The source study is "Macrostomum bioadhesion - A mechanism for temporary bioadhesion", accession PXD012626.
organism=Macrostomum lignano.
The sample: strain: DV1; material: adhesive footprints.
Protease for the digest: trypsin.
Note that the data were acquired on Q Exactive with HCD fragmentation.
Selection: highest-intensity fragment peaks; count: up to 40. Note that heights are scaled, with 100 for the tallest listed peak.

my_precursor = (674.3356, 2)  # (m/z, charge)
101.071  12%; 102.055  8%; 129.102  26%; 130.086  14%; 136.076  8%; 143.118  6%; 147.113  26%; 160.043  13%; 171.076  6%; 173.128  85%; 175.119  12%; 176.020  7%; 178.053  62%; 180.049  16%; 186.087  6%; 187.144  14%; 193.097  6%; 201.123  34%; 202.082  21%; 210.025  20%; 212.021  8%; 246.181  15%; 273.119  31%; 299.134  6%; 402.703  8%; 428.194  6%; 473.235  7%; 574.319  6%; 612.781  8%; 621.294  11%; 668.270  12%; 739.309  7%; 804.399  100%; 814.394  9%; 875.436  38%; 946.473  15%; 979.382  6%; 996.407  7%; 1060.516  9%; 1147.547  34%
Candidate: TVSNAAPTSTGWR
Confidence: high, 99%
Alternatives: none
Elemental formula: C57H90N18O20
Monoisotopic mass: 1346.6579 Da
Precursor mass error: -0.9 ppm
Intensity explained: 54%
Cleavages seen: 6 of 12
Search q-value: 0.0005
Measured neutral mass: 1346.657 Da
Order not fixed by the main ion series: T1-V2, P7-W12
Fragment ions:
101.071  12% ?; 102.055  8% ?; 129.102  26% ?; 130.086  14% ?; 136.076  8% ?; 143.118  6% ?; 147.113  26% ?; 160.043  13% ?; 171.076  6% ?; 173.128  85% a2; 175.119  12% y1; 176.020  7% ?; 178.053  62% ?; 180.049  16% ?; 186.087  6% int(NA); 187.144  14% ?; 193.097  6% ?; 201.123  34% b2; 202.082  21% int(SN); 210.025  20% ?; 212.021  8% ?; 246.181  15% ?; 273.119  31% int(SNA); 299.134  6% ?; 402.703  8% y7^2+; 428.194  6% ?; 473.235  7% b5; 574.319  6% ?; 612.781  8% ?; 621.294  11% ?; 668.270  12% ?; 739.309  7% ?; 804.399  100% y7; 814.394  9% ?; 875.436  38% y8; 946.473  15% y9; 979.382  6% ?; 996.407  7% ?; 1060.516  9% y10; 1147.547  34% y11